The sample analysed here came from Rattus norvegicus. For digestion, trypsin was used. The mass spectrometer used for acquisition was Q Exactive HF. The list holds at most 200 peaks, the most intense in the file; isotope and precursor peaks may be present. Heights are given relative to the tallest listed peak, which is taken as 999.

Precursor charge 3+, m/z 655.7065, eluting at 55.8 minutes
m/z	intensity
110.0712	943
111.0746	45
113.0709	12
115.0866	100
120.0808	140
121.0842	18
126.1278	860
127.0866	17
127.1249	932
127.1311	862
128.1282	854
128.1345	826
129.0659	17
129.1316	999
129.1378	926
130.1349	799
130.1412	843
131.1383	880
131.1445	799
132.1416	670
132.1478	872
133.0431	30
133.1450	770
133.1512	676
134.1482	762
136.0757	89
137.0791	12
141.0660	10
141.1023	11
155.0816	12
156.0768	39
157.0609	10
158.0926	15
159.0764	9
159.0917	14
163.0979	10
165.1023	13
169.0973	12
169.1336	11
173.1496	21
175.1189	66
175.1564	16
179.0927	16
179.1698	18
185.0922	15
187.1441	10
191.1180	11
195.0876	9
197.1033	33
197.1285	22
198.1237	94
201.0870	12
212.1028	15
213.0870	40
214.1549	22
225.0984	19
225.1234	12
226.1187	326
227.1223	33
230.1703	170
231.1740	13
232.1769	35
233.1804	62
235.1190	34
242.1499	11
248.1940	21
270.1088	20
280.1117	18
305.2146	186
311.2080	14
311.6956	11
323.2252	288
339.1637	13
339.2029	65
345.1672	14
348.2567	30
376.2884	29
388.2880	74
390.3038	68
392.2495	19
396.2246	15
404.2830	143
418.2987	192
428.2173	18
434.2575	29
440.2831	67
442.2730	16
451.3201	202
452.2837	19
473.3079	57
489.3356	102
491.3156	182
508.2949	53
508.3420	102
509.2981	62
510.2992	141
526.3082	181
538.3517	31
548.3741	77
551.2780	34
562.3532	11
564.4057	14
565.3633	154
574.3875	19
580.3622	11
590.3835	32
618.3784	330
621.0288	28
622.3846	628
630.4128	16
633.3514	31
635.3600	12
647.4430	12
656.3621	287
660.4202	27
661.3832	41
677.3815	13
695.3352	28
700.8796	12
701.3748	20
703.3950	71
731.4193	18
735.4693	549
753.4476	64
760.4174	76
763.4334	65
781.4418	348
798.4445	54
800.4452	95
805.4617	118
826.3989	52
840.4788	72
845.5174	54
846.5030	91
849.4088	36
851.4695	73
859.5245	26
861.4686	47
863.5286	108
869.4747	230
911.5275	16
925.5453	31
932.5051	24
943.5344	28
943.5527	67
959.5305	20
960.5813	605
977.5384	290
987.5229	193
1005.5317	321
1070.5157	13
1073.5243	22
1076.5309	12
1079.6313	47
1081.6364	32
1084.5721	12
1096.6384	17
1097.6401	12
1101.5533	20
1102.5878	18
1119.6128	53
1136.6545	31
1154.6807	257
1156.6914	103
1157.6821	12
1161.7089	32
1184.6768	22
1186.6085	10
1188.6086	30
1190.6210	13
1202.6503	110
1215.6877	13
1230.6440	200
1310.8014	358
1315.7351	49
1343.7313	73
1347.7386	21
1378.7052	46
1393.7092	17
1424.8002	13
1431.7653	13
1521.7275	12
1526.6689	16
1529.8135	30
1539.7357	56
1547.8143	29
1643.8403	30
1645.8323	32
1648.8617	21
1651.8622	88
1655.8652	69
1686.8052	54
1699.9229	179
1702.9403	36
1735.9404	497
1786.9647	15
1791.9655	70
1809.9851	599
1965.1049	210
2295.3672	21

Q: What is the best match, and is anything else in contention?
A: [+304.2071]-IAEYSHPQLGGGK[+304.2071] [99%]

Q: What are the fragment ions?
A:
imm. H 110.0712
imm. H iso1 111.0746
tag reporter 126.1278
tag reporter 127.1249
tag reporter 127.1311
tag reporter 128.1282
tag reporter 128.1345
tag reporter 129.1316
tag reporter 129.1378
tag reporter 130.1349
tag reporter 130.1412
tag reporter 131.1383
tag reporter 131.1445
tag reporter 132.1416
tag reporter 132.1478
tag reporter 133.1450
tag reporter 133.1512
tag reporter 134.1482
imm. Y 136.0757
imm. Y iso1 137.0791
internal SH-CO 197.1033
internal PQ-CO 198.1237
internal AE 201.0870
internal QL-CO 214.1549
internal SH 225.0984
internal PQ 226.1187
internal PQ iso1 227.1223
internal HP 235.1190
internal QL 242.1499
tag ion 305.2146
y4^2+ 311.6956
internal PQL 339.2029
a1 390.3038
internal PQLG 396.2246
b1 418.2987
y1 451.3201
b2 489.3356
y2-NH3 491.3156
y2 508.3420
y3 565.3633
a3 590.3835
b3 618.3784
y4 622.3846
b10^2+ 700.8796
b10^2+ iso1 701.3748
y5 735.4693
a4 753.4476
b4-H2O 763.4334
b4 781.4418
y6-NH3 846.5030
y6 863.5286
y7-NH3 943.5527
y7 960.5813
a6 977.5384
b6-H2O 987.5229
b6 1005.5317
b7-H2O 1084.5721
b7 1102.5878
y9 1184.6768
a8 1202.6503
b8 1230.6440
a9 1315.7351
b9 1343.7313
y10 1347.7386
y12-H2O 1529.8135
y12 1547.8143
prec 1965.1049

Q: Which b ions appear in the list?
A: b1, b2, b3, b4, b6, b7, b8, b9 and b10.

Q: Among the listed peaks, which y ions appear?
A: y1, y2, y3, y4, y5, y6, y7, y9, y10 and y12.

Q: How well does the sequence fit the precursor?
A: The error is 0.0 ppm, given a calculated m/z of 655.7065.

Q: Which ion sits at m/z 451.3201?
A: For m/z 451.3201, the assignment is y1: the last residue (K), charge 1+.